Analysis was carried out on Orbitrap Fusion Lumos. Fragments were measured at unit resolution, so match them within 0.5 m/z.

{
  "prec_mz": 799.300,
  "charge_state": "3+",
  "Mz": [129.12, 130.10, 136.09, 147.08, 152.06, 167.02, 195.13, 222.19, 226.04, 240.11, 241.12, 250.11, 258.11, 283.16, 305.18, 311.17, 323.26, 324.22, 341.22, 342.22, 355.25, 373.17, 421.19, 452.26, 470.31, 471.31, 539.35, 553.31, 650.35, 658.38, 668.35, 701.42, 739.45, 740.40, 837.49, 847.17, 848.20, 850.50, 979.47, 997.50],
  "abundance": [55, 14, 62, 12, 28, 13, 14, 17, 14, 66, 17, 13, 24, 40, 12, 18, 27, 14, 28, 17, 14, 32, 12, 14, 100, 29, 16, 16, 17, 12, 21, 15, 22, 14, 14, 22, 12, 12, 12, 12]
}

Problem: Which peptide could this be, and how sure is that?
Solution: EKT[Phospho]PS[Phospho]PKEEDEEAES[Phospho]PPEK
Confidence in the match: 0.99
Alternatives: none in contention

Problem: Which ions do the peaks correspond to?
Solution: y1-H2O = 129.12, y1 = 147.08, b2-H2O = 240.11, b2 = 258.11, b3-H3PO4 = 341.22, y3-H2O = 355.25, y3 = 373.17, b3-H2O = 421.19, y4-H2O = 452.26, y4 = 470.31, y4 iso1 = 471.31, y5-H3PO4 or y9-H2O^2 = 539.35, y6-H3PO4 = 668.35, y7-H3PO4 = 739.45, y7 = 837.49, y14^2 = 847.17, y16^2 = 979.47, y9-H3PO4 = 997.50

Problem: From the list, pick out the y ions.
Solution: y1, y3, y4, y7, y14 and y16.

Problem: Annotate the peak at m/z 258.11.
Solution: The annotation at m/z 258.11 is b2, which stands for the first 2 residues (EK), charge 1+.

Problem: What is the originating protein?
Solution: Nuclear ubiquitous casein and cyclin-dependent kinase substrate 1 (Nucks1, Q80XU3), residues 200 to 218.